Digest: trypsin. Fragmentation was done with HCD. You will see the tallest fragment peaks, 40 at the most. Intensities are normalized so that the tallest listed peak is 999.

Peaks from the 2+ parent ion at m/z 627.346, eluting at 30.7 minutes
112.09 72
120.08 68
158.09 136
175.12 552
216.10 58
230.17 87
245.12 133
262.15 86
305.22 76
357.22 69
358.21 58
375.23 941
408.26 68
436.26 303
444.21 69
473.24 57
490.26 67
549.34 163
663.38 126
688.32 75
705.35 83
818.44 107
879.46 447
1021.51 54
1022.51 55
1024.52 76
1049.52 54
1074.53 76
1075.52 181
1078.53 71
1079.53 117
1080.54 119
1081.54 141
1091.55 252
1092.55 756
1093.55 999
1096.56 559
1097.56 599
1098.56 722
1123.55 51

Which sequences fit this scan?
(tmtpro)-MINTDLSR (prob. 0.99)

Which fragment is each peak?
Imm-R-17 (112.09) | y1-17 (158.09) | y1 (175.12) | y2-17 (245.12) | y2 (262.15) | intact tag (305.22) | y3-18 (357.22) | y3-17 (358.21) | y3 (375.23) | a1 (408.26) | b1 (436.26) | INTD internal (444.21) | y4-17 (473.24) | y4 (490.26) | b2 (549.34) | b3 (663.38) | y6-17 (688.32) | y6 (705.35) | y7 (818.44) | b5 (879.46)

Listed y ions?
y1, y2, y3, y4, y6 and y7.

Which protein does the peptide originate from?
Large ribosomal subunit protein uL4 (RPL4, P36578), residues 284 to 291.

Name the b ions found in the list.
b1, b2, b3 and b5.

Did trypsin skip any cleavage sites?
Zero.